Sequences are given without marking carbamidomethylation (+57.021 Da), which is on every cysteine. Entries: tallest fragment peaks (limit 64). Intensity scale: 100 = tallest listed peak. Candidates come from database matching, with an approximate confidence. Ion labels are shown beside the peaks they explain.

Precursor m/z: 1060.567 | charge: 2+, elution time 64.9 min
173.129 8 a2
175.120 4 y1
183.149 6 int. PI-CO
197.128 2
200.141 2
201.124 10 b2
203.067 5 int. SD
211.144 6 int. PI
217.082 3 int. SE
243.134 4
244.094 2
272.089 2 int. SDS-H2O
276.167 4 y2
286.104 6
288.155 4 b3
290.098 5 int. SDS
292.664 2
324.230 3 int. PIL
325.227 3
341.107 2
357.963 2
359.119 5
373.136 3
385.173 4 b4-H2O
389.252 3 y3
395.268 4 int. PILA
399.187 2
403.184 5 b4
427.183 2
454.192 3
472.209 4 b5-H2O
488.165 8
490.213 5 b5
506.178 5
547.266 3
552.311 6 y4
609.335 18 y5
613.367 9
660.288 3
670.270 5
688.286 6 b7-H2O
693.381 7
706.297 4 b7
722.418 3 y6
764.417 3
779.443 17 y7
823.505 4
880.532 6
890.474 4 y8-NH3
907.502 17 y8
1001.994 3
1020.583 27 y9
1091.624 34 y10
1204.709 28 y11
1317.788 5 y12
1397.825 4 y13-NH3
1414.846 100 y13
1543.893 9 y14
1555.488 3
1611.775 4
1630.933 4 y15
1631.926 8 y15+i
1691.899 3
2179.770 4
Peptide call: SLSDSSEPILALQGIGYLTR (99%)
Modifications: none
Elemental formula: C93H154N24O32
Calculated monoisotopic mass: 2119.1161 Da
Matched intensity: 77%
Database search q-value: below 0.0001
Species: Gibberella zeae
Precursor neutral mass: 2119.119 Da

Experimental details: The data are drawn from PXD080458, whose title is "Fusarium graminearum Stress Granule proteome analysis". This sample is of Fusarium graminearum origin. Sample conditions: extract: stress granule-enriched fraction. Digest: trypsin. The mass spectrometer used for acquisition was Q Exactive.